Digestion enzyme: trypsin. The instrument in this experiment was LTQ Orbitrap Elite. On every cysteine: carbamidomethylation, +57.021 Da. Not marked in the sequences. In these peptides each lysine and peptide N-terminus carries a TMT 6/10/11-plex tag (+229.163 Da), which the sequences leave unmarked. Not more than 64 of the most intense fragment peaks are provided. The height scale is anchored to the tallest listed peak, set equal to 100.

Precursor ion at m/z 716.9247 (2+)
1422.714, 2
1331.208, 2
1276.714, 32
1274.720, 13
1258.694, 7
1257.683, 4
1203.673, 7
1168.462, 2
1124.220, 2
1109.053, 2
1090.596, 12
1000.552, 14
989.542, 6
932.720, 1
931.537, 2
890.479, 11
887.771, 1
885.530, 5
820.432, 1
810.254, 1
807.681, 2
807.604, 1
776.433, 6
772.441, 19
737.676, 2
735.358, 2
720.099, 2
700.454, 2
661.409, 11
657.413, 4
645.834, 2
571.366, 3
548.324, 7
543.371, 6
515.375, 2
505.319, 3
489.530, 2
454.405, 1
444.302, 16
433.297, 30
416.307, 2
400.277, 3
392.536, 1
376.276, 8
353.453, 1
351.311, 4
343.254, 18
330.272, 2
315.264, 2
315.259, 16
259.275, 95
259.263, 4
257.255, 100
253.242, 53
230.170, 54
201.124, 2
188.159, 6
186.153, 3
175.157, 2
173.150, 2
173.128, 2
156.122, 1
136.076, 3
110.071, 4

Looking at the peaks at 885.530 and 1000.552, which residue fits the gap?
Spacing 115.022 -> aspartate (D), residue mass 115.027.

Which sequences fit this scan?
LTVNDLDGK, 99%

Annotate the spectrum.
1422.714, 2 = ?
1331.208, 2 = ?
1276.714, 32 = ?
1274.720, 13 = ?
1258.694, 7 = ?
1257.683, 4 = ?
1203.673, 7 = ?
1168.462, 2 = ?
1124.220, 2 = ?
1109.053, 2 = ?
1090.596, 12 = y8
1000.552, 14 = b7
989.542, 6 = y7
932.720, 1 = ?
931.537, 2 = ?
890.479, 11 = y6
887.771, 1 = ?
885.530, 5 = b6
820.432, 1 = ?
810.254, 1 = ?
807.681, 2 = ?
807.604, 1 = ?
776.433, 6 = y5
772.441, 19 = b5
737.676, 2 = ?
735.358, 2 = ?
720.099, 2 = ?
700.454, 2 = ?
661.409, 11 = y4
657.413, 4 = b4
645.834, 2 = ?
571.366, 3 = ?
548.324, 7 = y3
543.371, 6 = b3
515.375, 2 = a3
505.319, 3 = ?
489.530, 2 = ?
454.405, 1 = ?
444.302, 16 = b2
433.297, 30 = y2
416.307, 2 = a2
400.277, 3 = ?
392.536, 1 = ?
376.276, 8 = y1
353.453, 1 = ?
351.311, 4 = ?
343.254, 18 = b1
330.272, 2 = ?
315.264, 2 = ?
315.259, 16 = a1
259.275, 95 = ?
259.263, 4 = ?
257.255, 100 = ?
253.242, 53 = ?
230.170, 54 = whole tag
201.124, 2 = ?
188.159, 6 = ?
186.153, 3 = ?
175.157, 2 = ?
173.150, 2 = ?
173.128, 2 = ?
156.122, 1 = ?
136.076, 3 = ?
110.071, 4 = ?

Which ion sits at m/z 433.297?
It is y2 at m/z 433.297: the last 2 residues (GK), charge 1+.

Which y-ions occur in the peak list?
y1, y2, y3, y4, y5, y6, y7 and y8.